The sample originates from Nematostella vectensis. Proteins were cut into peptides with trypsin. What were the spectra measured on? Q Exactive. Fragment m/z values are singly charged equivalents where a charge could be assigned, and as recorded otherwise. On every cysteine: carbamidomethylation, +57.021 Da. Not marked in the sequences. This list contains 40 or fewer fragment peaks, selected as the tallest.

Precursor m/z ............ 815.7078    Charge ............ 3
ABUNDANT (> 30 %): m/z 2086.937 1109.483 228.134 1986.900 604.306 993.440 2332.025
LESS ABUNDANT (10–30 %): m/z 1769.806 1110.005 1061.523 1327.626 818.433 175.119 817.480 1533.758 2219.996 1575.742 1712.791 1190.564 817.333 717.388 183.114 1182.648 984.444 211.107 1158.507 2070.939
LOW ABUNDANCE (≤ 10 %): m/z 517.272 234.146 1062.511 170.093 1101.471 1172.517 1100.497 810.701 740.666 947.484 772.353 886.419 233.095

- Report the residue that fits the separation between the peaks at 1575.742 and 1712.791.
  The two peaks differ by 137.049; this matches histidine (H), residue mass 137.059.

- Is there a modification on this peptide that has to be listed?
  No, none to report.

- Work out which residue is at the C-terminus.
  Residue: arginine (R).

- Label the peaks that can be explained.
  [(175.12, "y1+"), (211.11, "b2-NH3+"), (228.13, "b2+"), (233.10, "int MT"), (517.27, "y5+"), (604.31, "y6+"), (717.39, "y7+"), (818.43, "y8+"), (947.48, "y9+"), (984.44, "y18-H2O++"), (993.44, "y18++"), (1061.52, "y10+"), (1100.50, "b10-H2O+"), (1101.47, "b10-NH3+"), (1109.48, "y20++"), (1190.56, "y11+"), (1327.63, "y12+"), (1575.74, "y14+"), (1712.79, "y15+"), (1769.81, "y16+"), (2070.94, "b19+"), (2086.94, "y19+"), (2332.03, "y21+")]

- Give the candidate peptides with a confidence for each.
    INMTSEGHTFHENETLSAAAER, high

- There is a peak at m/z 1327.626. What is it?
  The m/z 1327.626 peak is y12+, meaning the last 12 residues (HENETLSAAAER), charge 1+.

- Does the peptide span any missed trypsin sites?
  No site was missed.